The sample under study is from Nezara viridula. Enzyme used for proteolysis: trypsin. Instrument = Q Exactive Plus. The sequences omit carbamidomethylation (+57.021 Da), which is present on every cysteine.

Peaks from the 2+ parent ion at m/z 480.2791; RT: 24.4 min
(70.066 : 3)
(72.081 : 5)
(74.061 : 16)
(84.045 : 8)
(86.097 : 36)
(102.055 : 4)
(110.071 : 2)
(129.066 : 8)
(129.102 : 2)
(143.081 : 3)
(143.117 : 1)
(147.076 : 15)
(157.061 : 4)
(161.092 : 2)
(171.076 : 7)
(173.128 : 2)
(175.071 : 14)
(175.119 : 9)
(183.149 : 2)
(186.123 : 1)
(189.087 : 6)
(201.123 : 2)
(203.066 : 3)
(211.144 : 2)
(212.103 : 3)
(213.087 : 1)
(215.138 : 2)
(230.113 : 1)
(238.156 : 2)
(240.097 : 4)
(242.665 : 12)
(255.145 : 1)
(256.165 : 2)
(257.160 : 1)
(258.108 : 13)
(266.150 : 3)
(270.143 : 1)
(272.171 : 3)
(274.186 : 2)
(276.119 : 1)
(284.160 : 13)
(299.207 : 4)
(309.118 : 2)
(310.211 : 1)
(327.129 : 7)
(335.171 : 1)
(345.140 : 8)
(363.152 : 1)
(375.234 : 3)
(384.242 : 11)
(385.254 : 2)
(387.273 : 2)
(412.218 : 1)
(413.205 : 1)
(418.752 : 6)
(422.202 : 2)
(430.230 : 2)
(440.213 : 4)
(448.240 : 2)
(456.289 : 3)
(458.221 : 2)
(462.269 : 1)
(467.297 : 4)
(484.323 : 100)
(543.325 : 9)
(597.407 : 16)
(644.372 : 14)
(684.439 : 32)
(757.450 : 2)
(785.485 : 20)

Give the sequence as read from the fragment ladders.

The precursor's neutral mass is 958.544 Da, given m/z 480.2791 and charge 2+.

Series: y; read from: C-terminus; start: water plus a proton (19.018):
y1 175.119: +156.101 = R
y2 274.186: +99.067 = V
y3 387.273: +113.087 = L/I
y4 484.323: +97.050 = P
y5 597.407: +113.084 = L/I
y6 684.439: +87.032 = S
y7 785.485: +101.046 = T
Mass difference, last y ion to MH+: 174.07 = perhaps S + S

b series, read from the N-terminus, starting from a proton (1.007):
b2 175.071: +174.064 = perhaps S + S
b3 276.119: +101.048 = T
b4 363.152: +87.033 = S

The steps fix <174.064>TSLPLVR, where a mass stands for residues that they leave open. L is written for L/I.

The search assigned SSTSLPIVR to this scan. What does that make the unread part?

SS accounts for the 174.064 gap (calc. 174.064).
The whole peptide comes to 958.545 Da, against 958.544 measured.

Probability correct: 99%
Peaks accounted for: 175.119 -> y1, 274.186 -> y2, 387.273 -> y3, 484.323 -> y4, 242.665 -> y4^2, 597.407 -> y5, 299.207 -> y5^2, 684.439 -> y6, 785.485 -> y7, 175.071 -> b2, 276.119 -> b3, 363.152 -> b4, 257.160 -> y2-NH3, 467.297 -> y4-NH3, 384.242 -> y7-H2O^2, 157.061 -> b2-H2O, 258.108 -> b3-H2O, 345.140 -> b4-H2O, 458.221 -> b5-H2O, 147.076 -> a2, 161.092 -> ST-CO internal, 171.076 -> ST-H2O internal, 173.128 -> SL-CO internal, 183.149 -> LP-CO internal, 189.087 -> ST internal, 201.123 -> SL internal, 211.144 -> LP internal, 310.211 -> PIV internal, 70.066 -> immonium P, 72.081 -> immonium V, 74.061 -> immonium T, 86.097 -> immonium L/I
Apparently also in the isolation window: SDITSAIPR (2+, m/z 480.26): 203.066 -> b2, 272.171 -> y2, 385.254 -> y3, 456.289 -> y4, 543.325 -> y5, 644.372 -> y6, 757.450 -> y7